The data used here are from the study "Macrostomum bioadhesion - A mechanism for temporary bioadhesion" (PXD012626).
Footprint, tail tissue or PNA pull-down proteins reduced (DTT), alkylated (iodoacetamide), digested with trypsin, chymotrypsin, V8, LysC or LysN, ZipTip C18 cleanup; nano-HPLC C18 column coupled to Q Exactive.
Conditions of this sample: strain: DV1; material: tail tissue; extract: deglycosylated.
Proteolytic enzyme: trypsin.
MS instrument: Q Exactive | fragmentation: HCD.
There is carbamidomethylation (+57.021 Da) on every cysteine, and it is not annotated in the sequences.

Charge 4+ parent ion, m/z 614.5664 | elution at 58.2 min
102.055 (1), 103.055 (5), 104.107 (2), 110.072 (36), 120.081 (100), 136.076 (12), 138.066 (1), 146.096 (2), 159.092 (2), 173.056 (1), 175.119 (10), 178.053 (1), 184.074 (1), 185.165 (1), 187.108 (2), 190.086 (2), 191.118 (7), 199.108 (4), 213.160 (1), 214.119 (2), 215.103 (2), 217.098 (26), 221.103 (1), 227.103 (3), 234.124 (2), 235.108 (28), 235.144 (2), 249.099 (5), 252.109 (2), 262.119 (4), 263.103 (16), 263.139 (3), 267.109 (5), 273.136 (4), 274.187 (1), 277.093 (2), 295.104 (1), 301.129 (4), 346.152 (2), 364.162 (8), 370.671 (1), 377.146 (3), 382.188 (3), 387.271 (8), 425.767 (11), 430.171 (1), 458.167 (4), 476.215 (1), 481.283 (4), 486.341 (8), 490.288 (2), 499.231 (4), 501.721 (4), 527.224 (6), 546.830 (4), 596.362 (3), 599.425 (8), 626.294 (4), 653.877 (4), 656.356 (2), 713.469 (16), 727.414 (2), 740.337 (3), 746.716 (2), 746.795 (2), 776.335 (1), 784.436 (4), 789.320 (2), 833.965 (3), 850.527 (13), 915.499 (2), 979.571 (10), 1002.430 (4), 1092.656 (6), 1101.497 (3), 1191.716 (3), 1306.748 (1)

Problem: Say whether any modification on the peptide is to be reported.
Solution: No modification to report.

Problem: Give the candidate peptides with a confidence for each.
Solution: {"FDPEHYVNFDVLEHNLVLVR": 0.99}

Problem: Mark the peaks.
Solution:
Imm-F 120.081
Imm-H 110.072
a2 235.108
y6 713.469
b2 263.103
y7 850.527
Imm-Y 136.076
y7++ 425.767
y1 175.119
y8 979.571
y3 387.271
y5 599.425
PEH internal 364.162
y4 486.341
y9 1092.656
PEHY internal 527.224
EH-H2O internal 249.099
EH internal 267.109
y9++ 546.830
y13++ 784.436
HY internal 301.129
b8++ 501.721
y11++ 653.877
b8 1002.430
HY-CO internal 273.136
PE-CO internal 199.108
NF internal 262.119
PEHYV internal 626.294
y8-H2O++ 481.283
NFD internal 377.146
PE internal 227.103
y10++ 596.362
PEHYVN internal 740.337
y14++ 833.965
y10 1191.716
YV internal 263.139
y16+++ 656.356
YV-CO internal 235.144
DV-CO internal 187.108
b6 789.320
VN internal 214.119
NF-CO internal 234.124
y12++ 727.414
y8++ 490.288
HN internal 252.109
DV internal 215.103
y15++ 915.499
PEH-H2O internal 346.152
y11 1306.748
VNFD internal 476.215
VL-CO internal 185.165
Imm-E 102.055
VL internal 213.160
y2 274.187
EHY internal 430.171

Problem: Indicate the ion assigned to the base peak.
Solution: That's Imm-F at m/z 120.081, in other words the immonium ion of phenylalanine.

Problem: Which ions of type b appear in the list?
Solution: b2, b6 and b8.